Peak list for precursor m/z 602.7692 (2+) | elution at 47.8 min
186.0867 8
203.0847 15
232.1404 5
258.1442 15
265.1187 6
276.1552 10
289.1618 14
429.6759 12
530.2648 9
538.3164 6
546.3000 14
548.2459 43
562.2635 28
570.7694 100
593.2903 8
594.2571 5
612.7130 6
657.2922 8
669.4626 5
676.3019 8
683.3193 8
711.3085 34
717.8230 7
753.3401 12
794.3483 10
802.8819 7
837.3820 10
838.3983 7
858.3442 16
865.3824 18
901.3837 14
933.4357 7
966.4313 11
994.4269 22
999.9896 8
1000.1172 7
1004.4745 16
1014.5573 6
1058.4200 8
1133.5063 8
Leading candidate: RFEDYM[Oxidation]AEK [very high]
Modifications: oxidation on M6; Formula: C52H77N13O18S; Theoretical neutral mass: 1203.5230 Da; Mass error: +0.7 ppm; Matched intensity: 55%; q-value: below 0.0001; Organism: Chlorobaculum tepidum; Observed mass: 1203.524 Da; Order not fixed by the main ion series: R1-D4
Ion assignments: precursor-CH4SO++ 570.7694, b4 548.2459, b5 711.3085, b8-CH4SO 994.4269, b7-CH4SO 865.3824, b6 858.3442, y2-H2O 258.1442, b6++ 429.6759, y2 276.1552, b6-CH4SO 794.3483, b8 1058.4200, y5-CH4SO 593.2903, y5 657.2922, precursor-NH3++ 594.2571

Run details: Material from Chlorobaculum tepidum TLS was analysed. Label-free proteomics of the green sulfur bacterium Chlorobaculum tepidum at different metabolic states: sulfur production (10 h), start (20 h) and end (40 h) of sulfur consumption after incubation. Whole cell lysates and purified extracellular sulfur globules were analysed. Sample conditions: material: whole cell lysate; time: 20 hours post incubation. Proteolytic enzyme: trypsin. Method used for fragmentation: HCD.